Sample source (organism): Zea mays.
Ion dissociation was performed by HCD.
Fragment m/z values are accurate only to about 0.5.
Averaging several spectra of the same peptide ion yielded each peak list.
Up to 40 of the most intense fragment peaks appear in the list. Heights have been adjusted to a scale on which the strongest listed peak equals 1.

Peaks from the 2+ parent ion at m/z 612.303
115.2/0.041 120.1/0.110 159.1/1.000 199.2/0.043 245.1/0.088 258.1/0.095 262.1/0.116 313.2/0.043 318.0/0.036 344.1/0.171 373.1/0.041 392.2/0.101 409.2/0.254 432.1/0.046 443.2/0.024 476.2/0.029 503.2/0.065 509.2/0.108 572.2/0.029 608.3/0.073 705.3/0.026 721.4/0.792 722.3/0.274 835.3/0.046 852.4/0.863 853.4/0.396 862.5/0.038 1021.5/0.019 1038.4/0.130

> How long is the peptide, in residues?
11 residues.

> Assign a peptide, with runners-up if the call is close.
GGAWMNVVFSR, probability 0.99

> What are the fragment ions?
y2 262.1, y3 409.2, y6 721.4, y7 852.4, y8 1038.4, b5 503.2, y2-NH3 245.1, y3-NH3 392.2, y7-NH3 835.3, a4 344.1, imm(F) 120.1, imm(W) 159.1, y6 13C 722.3, y7 13C 853.4

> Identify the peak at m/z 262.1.
The ion y2 accounts for m/z 262.1: the last 2 residues (SR), charge 1+.

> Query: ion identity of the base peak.
m/z 159.1 is labelled imm(W), which refers to the immonium ion of tryptophan.

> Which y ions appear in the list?
y2, y3, y6, y7 and y8.